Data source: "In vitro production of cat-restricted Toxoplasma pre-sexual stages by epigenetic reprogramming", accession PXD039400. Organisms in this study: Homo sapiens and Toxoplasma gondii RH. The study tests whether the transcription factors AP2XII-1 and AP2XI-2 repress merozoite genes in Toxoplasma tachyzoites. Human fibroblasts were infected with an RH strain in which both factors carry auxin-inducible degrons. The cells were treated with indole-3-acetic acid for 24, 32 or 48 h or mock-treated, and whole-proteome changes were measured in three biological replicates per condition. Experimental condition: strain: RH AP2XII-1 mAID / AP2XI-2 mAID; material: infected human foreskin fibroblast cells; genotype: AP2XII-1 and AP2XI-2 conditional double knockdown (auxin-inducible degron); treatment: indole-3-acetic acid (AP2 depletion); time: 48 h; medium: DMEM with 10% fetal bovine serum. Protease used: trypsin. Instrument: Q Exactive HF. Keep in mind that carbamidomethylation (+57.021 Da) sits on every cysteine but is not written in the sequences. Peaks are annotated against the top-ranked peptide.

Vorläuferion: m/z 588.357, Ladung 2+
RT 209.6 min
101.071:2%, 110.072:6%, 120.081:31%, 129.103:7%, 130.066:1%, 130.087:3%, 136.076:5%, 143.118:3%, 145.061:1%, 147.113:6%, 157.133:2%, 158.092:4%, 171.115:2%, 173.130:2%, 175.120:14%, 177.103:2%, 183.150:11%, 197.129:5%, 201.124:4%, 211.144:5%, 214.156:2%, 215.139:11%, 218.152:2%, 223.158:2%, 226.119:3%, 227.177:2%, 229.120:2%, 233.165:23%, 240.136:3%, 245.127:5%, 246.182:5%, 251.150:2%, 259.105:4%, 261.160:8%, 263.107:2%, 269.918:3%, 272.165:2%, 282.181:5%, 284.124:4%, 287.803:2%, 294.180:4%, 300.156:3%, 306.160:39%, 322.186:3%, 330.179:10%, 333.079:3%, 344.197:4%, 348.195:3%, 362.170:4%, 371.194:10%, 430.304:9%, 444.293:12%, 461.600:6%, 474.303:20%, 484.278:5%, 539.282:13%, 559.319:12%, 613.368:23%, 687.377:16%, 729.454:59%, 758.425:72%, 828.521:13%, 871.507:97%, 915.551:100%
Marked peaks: 147.113 -> y_1 +K, 246.182 -> y_2 +V, 430.304 -> y_4 +AL, 729.454 -> y_7 +GLE, 828.521 -> y_8 +V, 915.551 -> y_9 +S, 261.160 -> b_2 +FL, 348.195 -> b_3 +S, 129.103 -> y_1-H2O, 130.087 -> y_1-NH3, 330.179 -> b_3-H2O, 233.165 -> a_2, 300.156 -> internal GLE, 371.194 -> internal GLEA, 120.081 -> imm(F)
Candidate sequences:
  FLSVGLEALVK [secure, 99%]
Calculated monoisotopic mass: 1174.6962 Da | Share of listed intensity explained: 39% | Backbone bonds with an ion: 6 of 10 | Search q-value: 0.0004 | Protein's organism: Toxoplasma gondii | Observed mass: 1174.699 Da | Stretches of unproven order: F1-L2, G5-E7, A8-L9
Apparently also in the isolation window: SGNFQFAHLAQDVLGR, 3+, precursor 587.30. Ions: 145.061 -> b_2, 175.120 -> y_1, 259.105 -> b_3, 444.293 -> y_4, 559.319 -> y_5, 687.377 -> y_6, 871.507 -> y_8